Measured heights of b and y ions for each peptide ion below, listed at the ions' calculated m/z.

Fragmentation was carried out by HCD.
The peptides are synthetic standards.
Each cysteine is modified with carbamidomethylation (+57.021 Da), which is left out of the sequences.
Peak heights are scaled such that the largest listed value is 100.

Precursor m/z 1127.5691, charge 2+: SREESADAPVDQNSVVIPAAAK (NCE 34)
147.113 | 13.2 y1
218.150 | 12.8 y2
289.187 | 14.7 y3
457.277 | 100.0 y5
570.361 | 23.4 y6
643.286 | 12.1 b12++
743.824 | 18.8 b14++
775.322 | 85.1 b7
846.359 | 36.0 b8
1042.480 | 28.6 b10
1157.507 | 37.5 b11
1285.566 | 7.6 b12
1585.709 | 9.1 b15
1684.777 | 19.6 b16
1797.861 | 12.6 b17

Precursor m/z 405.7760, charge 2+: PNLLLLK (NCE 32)
147.113 | 100.0 y1
212.103 | 35.0 b2
260.197 | 39.8 y2
325.187 | 27.3 b3
357.250 | 1.5 y6++
373.281 | 26.2 y3
438.271 | 26.9 b4
486.365 | 12.0 y4
551.355 | 21.3 b5
599.449 | 33.3 y5
713.492 | 48.0 y6

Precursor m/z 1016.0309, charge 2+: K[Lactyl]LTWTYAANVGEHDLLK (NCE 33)
147.113 | 11.2 y1
260.197 | 10.1 y2
314.207 | 73.5 b2
415.255 | 100.0 b3
488.308 | 10.6 y4
625.367 | 30.9 y5
754.409 | 8.4 y6
811.431 | 48.0 y7
910.499 | 15.2 y8
1007.520 | 7.5 b8
1024.542 | 24.5 y9
1095.579 | 46.7 y10
1166.616 | 56.5 y11
1329.680 | 58.5 y12
1430.727 | 53.4 y13
1616.807 | 17.4 y14
1717.854 | 20.0 y15

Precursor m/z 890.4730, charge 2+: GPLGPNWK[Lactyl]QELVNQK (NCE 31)
147.113 | 100.0 y1
155.081 | 90.8 b2
268.166 | 7.7 b3
275.171 | 30.5 y2
325.187 | 22.7 b4
389.214 | 89.6 y3
422.240 | 2.6 b5
488.283 | 44.9 y4
525.772 | 1.5 b9++
536.283 | 6.3 b6
601.367 | 18.7 y5
622.835 | 1.4 y9++
646.835 | 4.8 b11++
722.362 | 14.0 b7
728.383 | 32.3 y11++
730.409 | 38.3 y6
753.391 | 1.0 b13++
756.894 | 19.7 y12++
817.420 | 5.6 b14++
858.468 | 33.9 y7
861.962 | 2.0 y14++
922.478 | 7.7 b8
1050.537 | 7.2 b9
1179.579 | 47.2 b10
1244.663 | 15.8 y9
1292.663 | 6.4 b11
1358.706 | 3.1 y10
1391.732 | 10.8 b12
1455.759 | 15.9 y11
1505.775 | 1.3 b13
1512.781 | 5.4 y12
1625.865 | 2.5 y13

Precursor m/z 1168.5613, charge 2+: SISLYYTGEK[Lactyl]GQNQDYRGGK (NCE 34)
201.123 | 69.9 b2
261.156 | 7.6 y3
288.155 | 59.0 b3
401.239 | 15.4 b4
417.257 | 7.3 y4
564.303 | 7.6 b5
580.320 | 89.5 y5
695.347 | 13.9 y6
805.382 | 16.4 y14++
823.406 | 15.1 y7
886.914 | 23.3 y15++
937.449 | 26.6 y8
968.445 | 24.9 y16++
1065.507 | 13.5 y9
1122.529 | 100.0 y10
1322.645 | 58.4 y11
1451.687 | 21.7 y12
1508.709 | 94.4 y13
1609.756 | 75.0 y14
1772.820 | 54.3 y15
1935.883 | 15.8 y16